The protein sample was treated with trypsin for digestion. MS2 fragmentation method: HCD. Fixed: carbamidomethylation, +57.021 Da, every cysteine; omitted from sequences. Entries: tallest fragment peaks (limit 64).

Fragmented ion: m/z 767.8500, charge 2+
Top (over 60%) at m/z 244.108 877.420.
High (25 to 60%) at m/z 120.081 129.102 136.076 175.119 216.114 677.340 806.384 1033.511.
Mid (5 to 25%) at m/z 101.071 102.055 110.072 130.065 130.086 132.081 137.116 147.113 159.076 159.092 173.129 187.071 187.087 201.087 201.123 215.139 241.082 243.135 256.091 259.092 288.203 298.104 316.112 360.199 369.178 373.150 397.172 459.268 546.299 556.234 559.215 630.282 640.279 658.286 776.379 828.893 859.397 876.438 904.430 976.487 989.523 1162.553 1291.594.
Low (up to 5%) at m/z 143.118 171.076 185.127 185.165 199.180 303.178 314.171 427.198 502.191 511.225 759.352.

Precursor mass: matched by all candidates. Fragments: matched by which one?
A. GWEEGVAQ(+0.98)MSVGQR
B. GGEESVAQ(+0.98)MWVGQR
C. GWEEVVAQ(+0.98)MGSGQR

A; GWEEGVAQ(+0.98)MSVGQR.

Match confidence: 99%
Explained peaks: 101.07 is imm. Q | 102.06 is imm. E | 159.08 is internal-EG-CO | 159.09 is imm. W | 175.12 is y1+ | 187.07 is internal-EG | 201.09 is internal-AQ(+0.98) | 216.11 is a2+ | 241.08 is internal-EE-H2O | 244.11 is b2+ | 259.09 is internal-EE | 298.10 is internal-EEG-H2O | 303.18 is y2+ | 316.11 is internal-EEG | 360.20 is y3+ | 373.15 is b3+ | 459.27 is y4+ | 502.19 is b4+ | 546.30 is y5+ | 559.22 is b5+ | 640.28 is b6-H2O+ | 658.29 is b6+ | 677.34 is y6+ | 806.38 is y7+ | 877.42 is y8+ | 976.49 is y9+ | 1033.51 is y10+ | 1162.55 is y11+ | 1291.59 is y12+